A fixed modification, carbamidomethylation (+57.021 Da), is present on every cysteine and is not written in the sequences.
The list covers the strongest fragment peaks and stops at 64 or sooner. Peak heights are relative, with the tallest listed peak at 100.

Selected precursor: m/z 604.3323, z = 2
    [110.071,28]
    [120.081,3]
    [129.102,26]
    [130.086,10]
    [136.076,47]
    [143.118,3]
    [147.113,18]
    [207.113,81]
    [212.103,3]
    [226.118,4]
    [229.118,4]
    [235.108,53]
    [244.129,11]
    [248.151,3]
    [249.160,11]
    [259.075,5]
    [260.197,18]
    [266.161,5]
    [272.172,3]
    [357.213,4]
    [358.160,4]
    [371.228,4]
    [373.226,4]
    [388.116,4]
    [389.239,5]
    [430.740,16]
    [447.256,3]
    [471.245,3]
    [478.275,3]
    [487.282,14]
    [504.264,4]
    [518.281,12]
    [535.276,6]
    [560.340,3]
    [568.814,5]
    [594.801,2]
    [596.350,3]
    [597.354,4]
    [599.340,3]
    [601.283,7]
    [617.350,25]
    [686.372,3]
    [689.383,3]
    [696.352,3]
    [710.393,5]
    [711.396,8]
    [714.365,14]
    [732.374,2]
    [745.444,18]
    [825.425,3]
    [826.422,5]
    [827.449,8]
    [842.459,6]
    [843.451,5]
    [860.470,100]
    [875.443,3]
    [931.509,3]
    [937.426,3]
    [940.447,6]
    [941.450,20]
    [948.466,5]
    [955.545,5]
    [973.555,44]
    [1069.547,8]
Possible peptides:
* AYIN(deam)KVEELK 0.99
Modifications: deamidation on N4; Theoretical neutral mass: 1206.6496 Da; Precursor error: +0.4 ppm; Intensity explained: 74%; Backbone bonds with an ion: 9 of 9; From protein: Acyl-CoA-binding protein (DBI, P07108); Protein positions: 73-82; Protein's organism: Homo sapiens
Labelled peaks:
860.470 → y(7)
207.113 → a(2)
235.108 → b(2)
136.076 → imm(Y)
973.555 → y(8)
129.102 → y(1)-H2O
617.350 → y(5)
260.197 → y(2)
147.113 → y(1)
745.444 → y(6)
430.740 → y(7)^2
487.282 → y(8)^2
518.281 → y(4)
244.129 → internal-N(deam)K
130.086 → y(1)-NH3
842.459 → y(7)-H2O
955.545 → y(8)-H2O
948.466 → b(8)
389.239 → y(3)
843.451 → y(7)-NH3
568.814 → y(9)^2
358.160 → internal-VEE
357.213 → internal-IN(deam)K
371.228 → y(3)-H2O
229.118 → internal-IN(deam)
373.226 → y(6)^2
471.245 → internal-VEEL
478.275 → y(8)-H2O^2
599.340 → y(5)-H2O

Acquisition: Sampled organism(s): Homo sapiens. The sample: material: right atrium biopsy; clinical group: mitral valve regurgitation; fraction: 7. Proteins were proteolysed with trypsin. The fragmentation method was HCD, and the measurements were made on Q Exactive.